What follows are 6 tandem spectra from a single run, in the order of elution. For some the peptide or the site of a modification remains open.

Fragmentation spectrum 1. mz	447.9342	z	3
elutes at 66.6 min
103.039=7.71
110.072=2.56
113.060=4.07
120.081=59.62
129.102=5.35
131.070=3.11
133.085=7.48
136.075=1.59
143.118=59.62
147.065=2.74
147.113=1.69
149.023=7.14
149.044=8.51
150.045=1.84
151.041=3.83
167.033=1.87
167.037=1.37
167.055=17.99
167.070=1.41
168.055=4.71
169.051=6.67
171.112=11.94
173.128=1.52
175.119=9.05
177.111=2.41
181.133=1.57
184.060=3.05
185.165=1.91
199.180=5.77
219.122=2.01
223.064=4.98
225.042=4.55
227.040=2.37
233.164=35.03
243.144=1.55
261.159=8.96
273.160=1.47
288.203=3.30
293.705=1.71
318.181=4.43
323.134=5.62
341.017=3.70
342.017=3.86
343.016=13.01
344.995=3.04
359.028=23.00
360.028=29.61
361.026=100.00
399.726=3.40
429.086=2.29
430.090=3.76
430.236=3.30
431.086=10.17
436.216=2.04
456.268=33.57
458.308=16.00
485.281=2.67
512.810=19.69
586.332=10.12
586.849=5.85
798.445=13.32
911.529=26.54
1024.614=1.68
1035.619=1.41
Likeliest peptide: GLFIID(-18.01)DKGILR
Probability: 45%
Not ruled out: GLFIIDD(-18.01)KGILR, 45%
Peak annotations (top candidate):
103.039=7.71 (unknown)
110.072=2.56 (unknown)
113.060=4.07 (unknown)
120.081=59.62 (imm F)
129.102=5.35 (unknown)
131.070=3.11 (unknown)
133.085=7.48 (unknown)
136.075=1.59 (unknown)
143.118=59.62 (a(2))
147.065=2.74 (unknown)
147.113=1.69 (unknown)
149.023=7.14 (unknown)
149.044=8.51 (unknown)
150.045=1.84 (unknown)
151.041=3.83 (unknown)
167.033=1.87 (unknown)
167.037=1.37 (unknown)
167.055=17.99 (unknown)
167.070=1.41 (unknown)
168.055=4.71 (unknown)
169.051=6.67 (unknown)
171.112=11.94 (b(2))
173.128=1.52 (unknown)
175.119=9.05 (y(1))
177.111=2.41 (unknown)
181.133=1.57 (unknown)
184.060=3.05 (unknown)
185.165=1.91 (unknown)
199.180=5.77 (unknown)
219.122=2.01 (unknown)
223.064=4.98 (unknown)
225.042=4.55 (unknown)
227.040=2.37 (unknown)
233.164=35.03 (LF-CO internal)
243.144=1.55 (unknown)
261.159=8.96 (LF internal)
273.160=1.47 (unknown)
288.203=3.30 (y(2))
293.705=1.71 (y(5) 2+)
318.181=4.43 (b(3))
323.134=5.62 (unknown)
341.017=3.70 (unknown)
342.017=3.86 (unknown)
343.016=13.01 (unknown)
344.995=3.04 (unknown)
359.028=23.00 (unknown)
360.028=29.61 (unknown)
361.026=100.00 (unknown)
399.726=3.40 (y(7) 2+)
429.086=2.29 (unknown)
430.090=3.76 (unknown)
430.236=3.30 (unknown)
431.086=10.17 (unknown)
436.216=2.04 (unknown)
456.268=33.57 (y(8) 2+)
458.308=16.00 (y(4))
485.281=2.67 (unknown)
512.810=19.69 (y(9) 2+)
586.332=10.12 (unknown)
586.849=5.85 (unknown)
798.445=13.32 (y(7))
911.529=26.54 (y(8))
1024.614=1.68 (y(9))
1035.619=1.41 (unknown)

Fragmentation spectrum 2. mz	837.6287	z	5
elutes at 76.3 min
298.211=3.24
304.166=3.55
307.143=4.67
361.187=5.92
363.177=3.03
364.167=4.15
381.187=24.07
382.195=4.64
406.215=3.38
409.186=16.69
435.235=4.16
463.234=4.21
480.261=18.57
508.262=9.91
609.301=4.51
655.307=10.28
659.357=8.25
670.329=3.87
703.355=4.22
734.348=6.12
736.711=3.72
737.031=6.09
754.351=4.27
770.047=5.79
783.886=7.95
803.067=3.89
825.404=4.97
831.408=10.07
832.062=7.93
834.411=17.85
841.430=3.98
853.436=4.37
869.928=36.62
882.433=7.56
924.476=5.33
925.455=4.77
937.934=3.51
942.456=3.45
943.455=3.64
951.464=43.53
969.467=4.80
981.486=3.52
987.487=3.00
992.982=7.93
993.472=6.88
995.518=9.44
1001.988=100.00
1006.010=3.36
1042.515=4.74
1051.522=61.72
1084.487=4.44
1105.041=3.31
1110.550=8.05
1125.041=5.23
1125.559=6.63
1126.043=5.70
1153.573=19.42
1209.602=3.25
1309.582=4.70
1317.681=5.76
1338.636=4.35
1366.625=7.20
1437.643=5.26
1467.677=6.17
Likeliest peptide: LLAEPVPGIKAEPDESNARYFHVVIAGPQDSPFEGGTFK via the M+1 peak
Probability: 55%
Peak annotations:
298.211=3.24 (b(3))
304.166=3.55 (unknown)
307.143=4.67 (unknown)
361.187=5.92 (unknown)
363.177=3.03 (unknown)
364.167=4.15 (unknown)
381.187=24.07 (unknown)
382.195=4.64 (unknown)
406.215=3.38 (unknown)
409.186=16.69 (unknown)
435.235=4.16 (unknown)
463.234=4.21 (unknown)
480.261=18.57 (unknown)
508.262=9.91 (unknown)
609.301=4.51 (unknown)
655.307=10.28 (y(12) 2+)
659.357=8.25 (unknown)
670.329=3.87 (unknown)
703.355=4.22 (unknown)
734.348=6.12 (unknown)
736.711=3.72 (unknown)
737.031=6.09 (unknown)
754.351=4.27 (unknown)
770.047=5.79 (unknown)
783.886=7.95 (unknown)
803.067=3.89 (unknown)
825.404=4.97 (y(16) 2+)
831.408=10.07 (unknown)
832.062=7.93 (unknown)
834.411=17.85 (unknown)
841.430=3.98 (unknown)
853.436=4.37 (unknown)
869.928=36.62 (unknown)
882.433=7.56 (y(8))
924.476=5.33 (unknown)
925.455=4.77 (unknown)
937.934=3.51 (unknown)
942.456=3.45 (unknown)
943.455=3.64 (y(18) 2+)
951.464=43.53 (y(9)-H2O)
969.467=4.80 (y(9))
981.486=3.52 (unknown)
987.487=3.00 (unknown)
992.982=7.93 (unknown)
993.472=6.88 (unknown)
995.518=9.44 (unknown)
1001.988=100.00 (unknown)
1006.010=3.36 (unknown)
1042.515=4.74 (unknown)
1051.522=61.72 (unknown)
1084.487=4.44 (y(10))
1105.041=3.31 (unknown)
1110.550=8.05 (unknown)
1125.041=5.23 (unknown)
1125.559=6.63 (unknown)
1126.043=5.70 (unknown)
1153.573=19.42 (unknown)
1209.602=3.25 (b(22)-NH3 2+)
1309.582=4.70 (y(12))
1317.681=5.76 (unknown)
1338.636=4.35 (unknown)
1366.625=7.20 (y(13))
1437.643=5.26 (y(14))
1467.677=6.17 (unknown)

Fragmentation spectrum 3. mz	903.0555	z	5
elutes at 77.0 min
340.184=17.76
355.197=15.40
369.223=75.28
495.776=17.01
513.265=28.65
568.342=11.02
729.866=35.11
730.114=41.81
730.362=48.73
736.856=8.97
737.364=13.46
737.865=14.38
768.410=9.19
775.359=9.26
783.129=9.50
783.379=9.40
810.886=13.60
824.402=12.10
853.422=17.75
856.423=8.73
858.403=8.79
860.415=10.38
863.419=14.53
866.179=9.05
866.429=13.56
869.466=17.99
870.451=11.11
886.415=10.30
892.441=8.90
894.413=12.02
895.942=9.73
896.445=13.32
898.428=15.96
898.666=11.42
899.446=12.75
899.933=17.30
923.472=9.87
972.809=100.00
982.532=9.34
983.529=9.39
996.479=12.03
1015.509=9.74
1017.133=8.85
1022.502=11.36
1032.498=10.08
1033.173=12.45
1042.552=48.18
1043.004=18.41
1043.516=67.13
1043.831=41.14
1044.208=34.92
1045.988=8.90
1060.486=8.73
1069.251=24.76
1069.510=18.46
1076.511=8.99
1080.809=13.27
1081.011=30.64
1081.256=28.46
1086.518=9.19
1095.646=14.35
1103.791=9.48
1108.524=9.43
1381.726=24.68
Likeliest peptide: VSTDLLREGAPIEPDPPVSHWKPEAVQYYEDGARIEAAFR via the M+2 peak
Probability: 60%
Peak annotations:
340.184=17.76 (PIE internal)
355.197=15.40 (KPE internal)
369.223=75.28 (unknown)
495.776=17.01 (y(9) 2+)
513.265=28.65 (b(10)-NH3 2+)
568.342=11.02 (unknown)
729.866=35.11 (unknown)
730.114=41.81 (unknown)
730.362=48.73 (unknown)
736.856=8.97 (unknown)
737.364=13.46 (unknown)
737.865=14.38 (unknown)
768.410=9.19 (b(7)-NH3)
775.359=9.26 (unknown)
783.129=9.50 (unknown)
783.379=9.40 (unknown)
810.886=13.60 (unknown)
824.402=12.10 (unknown)
853.422=17.75 (unknown)
856.423=8.73 (unknown)
858.403=8.79 (unknown)
860.415=10.38 (unknown)
863.419=14.53 (unknown)
866.179=9.05 (unknown)
866.429=13.56 (unknown)
869.466=17.99 (unknown)
870.451=11.11 (unknown)
886.415=10.30 (unknown)
892.441=8.90 (unknown)
894.413=12.02 (unknown)
895.942=9.73 (unknown)
896.445=13.32 (unknown)
898.428=15.96 (unknown)
898.666=11.42 (unknown)
899.446=12.75 (unknown)
899.933=17.30 (unknown)
923.472=9.87 (unknown)
972.809=100.00 (y(25) 3+)
982.532=9.34 (unknown)
983.529=9.39 (unknown)
996.479=12.03 (unknown)
1015.509=9.74 (unknown)
1017.133=8.85 (unknown)
1022.502=11.36 (unknown)
1032.498=10.08 (unknown)
1033.173=12.45 (unknown)
1042.552=48.18 (b(10))
1043.004=18.41 (y(18) 2+)
1043.516=67.13 (y(27) 3+)
1043.831=41.14 (unknown)
1044.208=34.92 (unknown)
1045.988=8.90 (unknown)
1060.486=8.73 (unknown)
1069.251=24.76 (unknown)
1069.510=18.46 (unknown)
1076.511=8.99 (unknown)
1080.809=13.27 (unknown)
1081.011=30.64 (unknown)
1081.256=28.46 (unknown)
1086.518=9.19 (y(28) 3+)
1095.646=14.35 (unknown)
1103.791=9.48 (unknown)
1108.524=9.43 (unknown)
1381.726=24.68 (b(13))

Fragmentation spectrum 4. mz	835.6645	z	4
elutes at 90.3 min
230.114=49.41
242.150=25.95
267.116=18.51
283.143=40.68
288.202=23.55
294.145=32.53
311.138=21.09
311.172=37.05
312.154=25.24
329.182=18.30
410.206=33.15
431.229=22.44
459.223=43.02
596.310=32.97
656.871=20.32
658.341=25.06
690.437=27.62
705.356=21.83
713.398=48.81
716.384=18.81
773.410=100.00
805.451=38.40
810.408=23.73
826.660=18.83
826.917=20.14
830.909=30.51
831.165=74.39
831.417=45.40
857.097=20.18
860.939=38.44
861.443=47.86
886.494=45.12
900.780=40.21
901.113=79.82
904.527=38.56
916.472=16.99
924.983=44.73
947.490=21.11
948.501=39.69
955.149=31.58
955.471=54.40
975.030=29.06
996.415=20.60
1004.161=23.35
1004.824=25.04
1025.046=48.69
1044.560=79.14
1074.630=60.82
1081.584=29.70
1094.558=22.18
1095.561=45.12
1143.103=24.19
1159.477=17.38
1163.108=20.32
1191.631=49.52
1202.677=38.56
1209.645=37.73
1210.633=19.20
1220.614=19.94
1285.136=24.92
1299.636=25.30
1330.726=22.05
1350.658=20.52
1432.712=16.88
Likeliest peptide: QTVFYMEDYLTVKTGEEIFGTIGMRPNAK via the M+1 peak
Probability: 99%
Modified residues: none
Calculated monoisotopic mass: 3337.6363 Da
Backbone bonds with an ion: 17 of 28
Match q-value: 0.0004
Stretches of unproven order: Q1-T2, T11-V12, G15-I18, G20-T21, M24-K29
Peak annotations:
230.114=49.41 (b(2))
242.150=25.95 (unknown)
267.116=18.51 (unknown)
283.143=40.68 (FY-CO internal)
288.202=23.55 (unknown)
294.145=32.53 (unknown)
311.138=21.09 (FY internal)
311.172=37.05 (b(3)-H2O)
312.154=25.24 (b(3)-NH3)
329.182=18.30 (b(3))
410.206=33.15 (VFY internal)
431.229=22.44 (unknown)
459.223=43.02 (b(4)-NH3)
596.310=32.97 (y(11) 2+)
656.871=20.32 (unknown)
658.341=25.06 (unknown)
690.437=27.62 (unknown)
705.356=21.83 (unknown)
713.398=48.81 (unknown)
716.384=18.81 (y(6))
773.410=100.00 (y(7))
805.451=38.40 (unknown)
810.408=23.73 (y(15) 2+)
826.660=18.83 (unknown)
826.917=20.14 (unknown)
830.909=30.51 (precursor-H2O 4+)
831.165=74.39 (precursor-NH3 4+)
831.417=45.40 (precursor-NH3 4+ iso1)
857.097=20.18 (y(23) 3+)
860.939=38.44 (y(16) 2+)
861.443=47.86 (y(16) 2+ iso1)
886.494=45.12 (y(8))
900.780=40.21 (y(24) 3+)
901.113=79.82 (y(24) 3+ iso1)
904.527=38.56 (unknown)
916.472=16.99 (y(17)-NH3 2+)
924.983=44.73 (y(17) 2+)
947.490=21.11 (unknown)
948.501=39.69 (unknown)
955.149=31.58 (y(25) 3+)
955.471=54.40 (unknown)
975.030=29.06 (unknown)
996.415=20.60 (b(8)-H2O)
1004.161=23.35 (y(26) 3+)
1004.824=25.04 (unknown)
1025.046=48.69 (y(19) 2+)
1044.560=79.14 (y(10))
1074.630=60.82 (unknown)
1081.584=29.70 (y(20) 2+)
1094.558=22.18 (unknown)
1095.561=45.12 (unknown)
1143.103=24.19 (unknown)
1159.477=17.38 (b(9)-H2O)
1163.108=20.32 (y(21) 2+)
1191.631=49.52 (y(11))
1202.677=38.56 (unknown)
1209.645=37.73 (unknown)
1210.633=19.20 (unknown)
1220.614=19.94 (y(22) 2+)
1285.136=24.92 (y(23) 2+)
1299.636=25.30 (unknown)
1330.726=22.05 (unknown)
1350.658=20.52 (y(24) 2+)
1432.712=16.88 (unknown)

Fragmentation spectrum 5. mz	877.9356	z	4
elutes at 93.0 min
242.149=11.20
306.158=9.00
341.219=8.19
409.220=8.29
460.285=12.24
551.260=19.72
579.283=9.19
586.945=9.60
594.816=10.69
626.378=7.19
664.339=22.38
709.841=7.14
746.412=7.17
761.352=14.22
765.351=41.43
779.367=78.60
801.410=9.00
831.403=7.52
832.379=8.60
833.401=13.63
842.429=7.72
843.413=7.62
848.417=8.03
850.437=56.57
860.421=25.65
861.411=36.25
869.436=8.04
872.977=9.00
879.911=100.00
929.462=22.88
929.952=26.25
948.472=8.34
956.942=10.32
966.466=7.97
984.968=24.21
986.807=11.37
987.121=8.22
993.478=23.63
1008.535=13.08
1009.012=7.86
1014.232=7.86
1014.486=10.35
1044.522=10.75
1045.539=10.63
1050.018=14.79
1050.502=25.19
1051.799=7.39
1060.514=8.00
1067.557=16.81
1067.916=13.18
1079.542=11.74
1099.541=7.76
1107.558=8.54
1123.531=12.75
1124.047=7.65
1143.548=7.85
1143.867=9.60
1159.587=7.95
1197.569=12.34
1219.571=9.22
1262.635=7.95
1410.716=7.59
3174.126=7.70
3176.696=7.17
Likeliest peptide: VLPAQATEYAFAFIQVPQDDDARTDAVDSVVR via the M+1 peak
Probability: 70%
Not ruled out: VLPAQ(+0.98)ATEYAFAFIQVPQDDDARTDAVDSVVR, 5%
Peak annotations (top candidate):
242.149=11.20 (unknown)
306.158=9.00 (unknown)
341.219=8.19 (IQV internal)
409.220=8.29 (unknown)
460.285=12.24 (y(4))
551.260=19.72 (unknown)
579.283=9.19 (unknown)
586.945=9.60 (y(16) 3+)
594.816=10.69 (y(11) 2+)
626.378=7.19 (unknown)
664.339=22.38 (unknown)
709.841=7.14 (y(13) 2+)
746.412=7.17 (unknown)
761.352=14.22 (unknown)
765.351=41.43 (unknown)
779.367=78.60 (unknown)
801.410=9.00 (unknown)
831.403=7.52 (unknown)
832.379=8.60 (unknown)
833.401=13.63 (unknown)
842.429=7.72 (y(8)-H2O)
843.413=7.62 (y(8)-NH3)
848.417=8.03 (unknown)
850.437=56.57 (unknown)
860.421=25.65 (unknown)
861.411=36.25 (unknown)
869.436=8.04 (unknown)
872.977=9.00 (unknown)
879.911=100.00 (y(16) 2+)
929.462=22.88 (unknown)
929.952=26.25 (unknown)
948.472=8.34 (unknown)
956.942=10.32 (unknown)
966.466=7.97 (unknown)
984.968=24.21 (y(18)-NH3 2+)
986.807=11.37 (unknown)
987.121=8.22 (unknown)
993.478=23.63 (y(18) 2+)
1008.535=13.08 (unknown)
1009.012=7.86 (unknown)
1014.232=7.86 (unknown)
1014.486=10.35 (unknown)
1044.522=10.75 (b(10))
1045.539=10.63 (unknown)
1050.018=14.79 (y(19) 2+)
1050.502=25.19 (unknown)
1051.799=7.39 (unknown)
1060.514=8.00 (unknown)
1067.557=16.81 (unknown)
1067.916=13.18 (unknown)
1079.542=11.74 (unknown)
1099.541=7.76 (unknown)
1107.558=8.54 (unknown)
1123.531=12.75 (unknown)
1124.047=7.65 (unknown)
1143.548=7.85 (unknown)
1143.867=9.60 (unknown)
1159.587=7.95 (unknown)
1197.569=12.34 (unknown)
1219.571=9.22 (unknown)
1262.635=7.95 (b(12))
1410.716=7.59 (unknown)
3174.126=7.70 (unknown)
3176.696=7.17 (unknown)

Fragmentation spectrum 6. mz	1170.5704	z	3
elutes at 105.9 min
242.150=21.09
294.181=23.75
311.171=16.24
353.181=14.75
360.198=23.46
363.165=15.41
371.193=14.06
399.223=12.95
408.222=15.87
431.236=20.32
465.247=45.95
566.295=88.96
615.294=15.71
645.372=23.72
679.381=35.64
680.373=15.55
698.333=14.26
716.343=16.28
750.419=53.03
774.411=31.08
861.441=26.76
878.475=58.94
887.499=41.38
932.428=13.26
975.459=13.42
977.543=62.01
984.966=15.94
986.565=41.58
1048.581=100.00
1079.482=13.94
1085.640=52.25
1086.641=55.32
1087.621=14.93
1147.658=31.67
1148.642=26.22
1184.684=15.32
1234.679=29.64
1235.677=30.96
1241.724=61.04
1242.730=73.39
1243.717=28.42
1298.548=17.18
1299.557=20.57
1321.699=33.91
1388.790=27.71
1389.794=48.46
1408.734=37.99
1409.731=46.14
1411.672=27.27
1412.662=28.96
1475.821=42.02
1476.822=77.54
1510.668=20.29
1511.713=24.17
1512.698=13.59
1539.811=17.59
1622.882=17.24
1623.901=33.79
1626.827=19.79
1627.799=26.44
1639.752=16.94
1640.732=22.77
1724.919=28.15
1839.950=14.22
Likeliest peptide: FTNLCLDAVCGYLVELQ(+0.98)SMSSSVAVQAITGNFK
Probability: 45%
Not ruled out: FTN(+0.98)LCLDAVCGYLVELQSMSSSVAVQAITGNFK, 25%; FTNLCLDAVCGYLVELQSMSSSVAVQAITGNFK via the M+1 peak, 15%
Peak annotations (top candidate):
242.150=21.09 (unknown)
294.181=23.75 (y(2))
311.171=16.24 (unknown)
353.181=14.75 (unknown)
360.198=23.46 (unknown)
363.165=15.41 (b(3))
371.193=14.06 (unknown)
399.223=12.95 (LDAV internal)
408.222=15.87 (y(3))
431.236=20.32 (unknown)
465.247=45.95 (y(4))
566.295=88.96 (y(5))
615.294=15.71 (unknown)
645.372=23.72 (unknown)
679.381=35.64 (y(6))
680.373=15.55 (unknown)
698.333=14.26 (unknown)
716.343=16.28 (unknown)
750.419=53.03 (y(7))
774.411=31.08 (unknown)
861.441=26.76 (y(8)-NH3)
878.475=58.94 (y(8))
887.499=41.38 (unknown)
932.428=13.26 (unknown)
975.459=13.42 (unknown)
977.543=62.01 (y(9))
984.966=15.94 (unknown)
986.565=41.58 (unknown)
1048.581=100.00 (y(10))
1079.482=13.94 (unknown)
1085.640=52.25 (unknown)
1086.641=55.32 (unknown)
1087.621=14.93 (unknown)
1147.658=31.67 (y(11))
1148.642=26.22 (unknown)
1184.684=15.32 (unknown)
1234.679=29.64 (y(12))
1235.677=30.96 (y(12) iso1)
1241.724=61.04 (unknown)
1242.730=73.39 (unknown)
1243.717=28.42 (unknown)
1298.548=17.18 (unknown)
1299.557=20.57 (unknown)
1321.699=33.91 (y(13))
1388.790=27.71 (unknown)
1389.794=48.46 (unknown)
1408.734=37.99 (y(14))
1409.731=46.14 (y(14) iso1)
1411.672=27.27 (unknown)
1412.662=28.96 (unknown)
1475.821=42.02 (unknown)
1476.822=77.54 (unknown)
1510.668=20.29 (unknown)
1511.713=24.17 (unknown)
1512.698=13.59 (b(14))
1539.811=17.59 (y(15))
1622.882=17.24 (unknown)
1623.901=33.79 (unknown)
1626.827=19.79 (y(16))
1627.799=26.44 (unknown)
1639.752=16.94 (unknown)
1640.732=22.77 (unknown)
1724.919=28.15 (unknown)
1839.950=14.22 (unknown)

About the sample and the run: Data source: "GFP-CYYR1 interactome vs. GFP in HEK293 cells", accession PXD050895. The analysed material came from Homo sapiens. Sample conditions: strain: HEK293; material: cell lysate; extract: GFP-Trap affinity pull-down. Digestion protease: trypsin. Run on Q Exactive HF-X, fragmented with HCD.